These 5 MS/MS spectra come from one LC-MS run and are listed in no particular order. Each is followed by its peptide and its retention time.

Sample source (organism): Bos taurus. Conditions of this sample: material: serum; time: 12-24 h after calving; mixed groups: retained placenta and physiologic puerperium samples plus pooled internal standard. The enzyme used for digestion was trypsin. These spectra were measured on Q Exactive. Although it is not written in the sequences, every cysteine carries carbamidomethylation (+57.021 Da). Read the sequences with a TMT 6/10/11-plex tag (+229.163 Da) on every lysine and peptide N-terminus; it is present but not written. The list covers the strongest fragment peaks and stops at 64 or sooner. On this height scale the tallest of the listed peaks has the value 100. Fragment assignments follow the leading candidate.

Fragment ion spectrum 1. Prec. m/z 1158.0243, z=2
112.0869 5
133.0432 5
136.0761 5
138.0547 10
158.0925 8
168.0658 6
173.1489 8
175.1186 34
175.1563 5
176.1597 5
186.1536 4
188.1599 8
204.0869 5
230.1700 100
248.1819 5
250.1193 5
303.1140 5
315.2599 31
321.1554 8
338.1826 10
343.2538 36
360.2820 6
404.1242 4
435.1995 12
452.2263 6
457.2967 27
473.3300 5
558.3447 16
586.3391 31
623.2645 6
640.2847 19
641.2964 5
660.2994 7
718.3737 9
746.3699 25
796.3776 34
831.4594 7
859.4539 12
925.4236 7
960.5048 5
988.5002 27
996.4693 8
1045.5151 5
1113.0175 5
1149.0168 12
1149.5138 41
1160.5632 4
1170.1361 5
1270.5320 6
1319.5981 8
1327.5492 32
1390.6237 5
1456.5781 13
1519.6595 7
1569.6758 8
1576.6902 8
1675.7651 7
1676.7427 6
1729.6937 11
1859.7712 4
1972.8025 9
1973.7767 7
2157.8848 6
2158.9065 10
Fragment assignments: 175.1186 [y(1)]; 338.1826 [y(2)]; 452.2263 [y(3)]; 640.2847 [y(5)]; 796.3776 [y(7)]; 925.4236 [y(8)]; 996.4693 [y(9)]; 1270.5320 [y(11)]; 1327.5492 [y(12)]; 1456.5781 [y(13)]; 1569.6758 [y(14)]; 1729.6937 [y(15)]; 1972.8025 [y(17)]; 343.2538 [b(1)]; 457.2967 [b(2)]; 586.3391 [b(3)]; 746.3699 [b(4)]; 859.4539 [b(5)]; 988.5002 [b(6)]; 1045.5151 [b(7)]; 1319.5981 [b(9)]; 1390.6237 [b(10)]; 1519.6595 [b(11)]; 1576.6902 [b(12)]; 1675.7651 [b(13)]; 158.0925 [y(1)-NH3]; 321.1554 [y(2)-NH3]; 435.1995 [y(3)-NH3]; 623.2645 [y(5)-NH3]; 315.2599 [a(1)]; 558.3447 [a(3)]; 718.3737 [a(4)]; 831.4594 [a(5)]; 960.5048 [a(6)]; 1149.0168 [prec-H2O 2+]; 1149.5138 [prec-NH3 2+]; 303.1140 [internal GMN]; 404.1242 [internal NEC]; 112.0869 [imm. R-NH3]; 133.0432 [imm. C(cam)]; 136.0761 [imm. Y]; 230.1700 [whole tag]
Interpretation: LNECLEGNCAEGVGMNYR
Conf.: 99%
Recorded at 72.2 min

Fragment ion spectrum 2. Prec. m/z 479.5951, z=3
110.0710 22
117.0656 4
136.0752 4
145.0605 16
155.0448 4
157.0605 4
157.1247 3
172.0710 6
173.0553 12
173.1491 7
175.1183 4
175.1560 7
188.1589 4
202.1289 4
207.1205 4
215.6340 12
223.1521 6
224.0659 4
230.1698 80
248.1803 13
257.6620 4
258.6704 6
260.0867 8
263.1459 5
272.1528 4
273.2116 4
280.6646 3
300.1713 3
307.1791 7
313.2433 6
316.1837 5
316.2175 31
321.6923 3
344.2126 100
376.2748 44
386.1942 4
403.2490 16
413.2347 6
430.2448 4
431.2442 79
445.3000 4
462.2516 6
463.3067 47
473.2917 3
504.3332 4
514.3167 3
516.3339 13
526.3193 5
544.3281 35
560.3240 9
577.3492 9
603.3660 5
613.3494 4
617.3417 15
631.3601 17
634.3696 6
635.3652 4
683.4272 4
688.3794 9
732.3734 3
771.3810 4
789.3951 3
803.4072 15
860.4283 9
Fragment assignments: 376.2748 [y(1)]; 463.3067 [y(2)]; 577.3492 [y(3)]; 634.3696 [y(4)]; 344.2126 [b(1)]; 431.2442 [b(2)]; 544.3281 [b(3)]; 631.3601 [b(4)]; 688.3794 [b(5)]; 803.4072 [b(6)]; 860.4283 [b(7)]; 445.3000 [y(2)-H2O]; 223.1521 [y(2)-H2O 2+]; 560.3240 [y(3)-NH3]; 280.6646 [y(3)-NH3 2+]; 617.3417 [y(4)-NH3]; 732.3734 [y(5)-NH3]; 789.3951 [y(6)-NH3]; 413.2347 [b(2)-H2O]; 526.3193 [b(3)-H2O]; 613.3494 [b(4)-H2O]; 316.2175 [a(1)]; 403.2490 [a(2)]; 516.3339 [a(3)]; 603.3660 [a(4)]; 117.0656 [internal SG-CO]; 145.0605 [internal SG]; 172.0710 [internal GN]; 173.0553 [internal GD]; 260.0867 [internal SGD]; 230.1698 [whole tag]
Interpretation: NSLSGDGNSK
Conf.: 99%
Recorded at 44.9 min

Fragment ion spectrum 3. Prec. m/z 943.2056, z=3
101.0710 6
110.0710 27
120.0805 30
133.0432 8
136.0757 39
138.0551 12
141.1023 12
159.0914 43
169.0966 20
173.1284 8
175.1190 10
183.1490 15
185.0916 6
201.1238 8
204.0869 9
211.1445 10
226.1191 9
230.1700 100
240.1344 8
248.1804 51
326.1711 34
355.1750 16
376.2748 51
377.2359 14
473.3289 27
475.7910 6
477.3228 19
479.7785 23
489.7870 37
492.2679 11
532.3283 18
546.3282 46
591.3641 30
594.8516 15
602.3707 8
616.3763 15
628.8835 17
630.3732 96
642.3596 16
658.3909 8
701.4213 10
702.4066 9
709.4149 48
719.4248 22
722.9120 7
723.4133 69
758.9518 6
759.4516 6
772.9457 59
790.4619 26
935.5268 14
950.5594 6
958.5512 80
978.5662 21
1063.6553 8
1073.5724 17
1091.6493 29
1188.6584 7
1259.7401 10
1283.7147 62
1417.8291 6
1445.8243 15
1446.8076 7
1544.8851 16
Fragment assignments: 376.2748 [y(1)]; 477.3228 [y(2)]; 591.3641 [y(3)]; 719.4248 [y(4)]; 790.4619 [y(5)]; 958.5512 [y(7)]; 479.7785 [y(7) 2+]; 1073.5724 [y(8)]; 1283.7147 [y(10)]; 642.3596 [y(10) 2+]; 377.2359 [b(1)]; 492.2679 [b(2)]; 978.5662 [b(4)]; 489.7870 [b(4) 2+]; 1091.6493 [b(5)]; 546.3282 [b(5) 2+]; 594.8516 [b(6) 2+]; 1259.7401 [b(7)]; 630.3732 [b(7) 2+]; 1445.8243 [b(8)]; 723.4133 [b(8) 2+]; 1544.8851 [b(9)]; 772.9457 [b(9) 2+]; 935.5268 [b(12) 2+]; 1063.6553 [a(5)]; 1417.8291 [a(8)]; 141.1023 [internal PA-CO]; 169.0966 [internal PA]; 183.1490 [internal IP-CO]; 211.1445 [internal IP]; 240.1344 [internal PAA]; 326.1711 [internal PLD]; 355.1750 [internal PAW]; 101.0710 [imm. Q]; 120.0805 [imm. F]; 159.0914 [imm. W]; 230.1700 [whole tag]
Interpretation: FDKEIPAWVPLDPAAQNTK
Conf.: 99%
Recorded at 90.6 min

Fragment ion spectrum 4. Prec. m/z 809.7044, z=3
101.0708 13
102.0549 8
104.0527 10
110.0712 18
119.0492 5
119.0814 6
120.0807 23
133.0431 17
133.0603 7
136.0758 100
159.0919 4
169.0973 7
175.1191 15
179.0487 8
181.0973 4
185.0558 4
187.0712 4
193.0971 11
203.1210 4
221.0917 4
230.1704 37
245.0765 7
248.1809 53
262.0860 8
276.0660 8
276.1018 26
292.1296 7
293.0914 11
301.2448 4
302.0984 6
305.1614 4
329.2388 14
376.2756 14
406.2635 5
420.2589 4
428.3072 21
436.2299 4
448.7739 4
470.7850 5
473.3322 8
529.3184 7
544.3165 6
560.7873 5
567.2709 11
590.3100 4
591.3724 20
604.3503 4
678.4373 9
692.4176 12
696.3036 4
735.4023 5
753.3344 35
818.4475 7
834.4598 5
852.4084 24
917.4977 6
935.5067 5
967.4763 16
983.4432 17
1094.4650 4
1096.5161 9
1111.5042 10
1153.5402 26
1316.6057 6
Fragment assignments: 175.1191 [y(1)]; 436.2299 [y(3)]; 567.2709 [y(4)]; 753.3344 [y(6)]; 852.4084 [y(7)]; 983.4432 [y(8)]; 1111.5042 [y(9)]; 329.2388 [b(1)]; 428.3072 [b(2)]; 591.3724 [b(3)]; 692.4176 [b(4)]; 967.4763 [b(6)]; 1096.5161 [b(7)]; 1153.5402 [b(8)]; 1316.6057 [b(9)]; 305.1614 [y(2)-NH3]; 301.2448 [a(1)]; 187.0712 [internal EG]; 193.0971 [internal GY-CO]; 221.0917 [internal GY]; 245.0765 [internal DE]; 262.0860 [internal TC]; 276.0660 [internal CD]; 292.1296 [internal YQ]; 302.0984 [internal DEG]; 101.0708 [imm. Q]; 102.0549 [imm. E]; 104.0527 [imm. M]; 120.0807 [imm. F]; 133.0431 [imm. C(cam)]; 136.0758 [imm. Y]; 230.1704 [whole tag]
Interpretation: VVYTCDEGYQMVGEMNFR
Conf.: 99%
Recorded at 87.0 min

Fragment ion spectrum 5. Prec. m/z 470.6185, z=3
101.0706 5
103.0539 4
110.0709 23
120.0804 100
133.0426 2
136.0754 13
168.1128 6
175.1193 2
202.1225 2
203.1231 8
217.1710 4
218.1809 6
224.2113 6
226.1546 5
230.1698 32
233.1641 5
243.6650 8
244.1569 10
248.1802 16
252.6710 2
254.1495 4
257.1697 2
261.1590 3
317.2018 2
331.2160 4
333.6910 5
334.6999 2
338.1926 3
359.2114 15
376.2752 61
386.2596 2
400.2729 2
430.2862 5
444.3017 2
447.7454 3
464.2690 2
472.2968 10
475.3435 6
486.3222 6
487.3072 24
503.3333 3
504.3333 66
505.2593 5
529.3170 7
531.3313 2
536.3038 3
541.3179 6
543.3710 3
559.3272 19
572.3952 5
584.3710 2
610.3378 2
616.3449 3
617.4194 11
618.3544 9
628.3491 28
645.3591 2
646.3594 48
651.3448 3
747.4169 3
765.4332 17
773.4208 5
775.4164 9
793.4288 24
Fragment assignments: 376.2752 [y(1)]; 504.3333 [y(2)]; 252.6710 [y(2) 2+]; 617.4194 [y(3)]; 359.2114 [b(1)]; 472.2968 [b(2)]; 559.3272 [b(3)]; 646.3594 [b(4)]; 793.4288 [b(5)]; 486.3222 [y(2)-H2O]; 487.3072 [y(2)-NH3]; 244.1569 [y(2)-NH3 2+]; 541.3179 [b(3)-H2O]; 628.3491 [b(4)-H2O]; 775.4164 [b(5)-H2O]; 331.2160 [a(1)]; 444.3017 [a(2)]; 531.3313 [a(3)]; 765.4332 [a(5)]; 233.1641 [internal FI-CO]; 261.1590 [internal FI]; 101.0706 [imm. Q]; 120.0804 [imm. F]; 230.1698 [whole tag]
Interpretation: ELSSFIQK
Conf.: 99%
Recorded at 77.1 min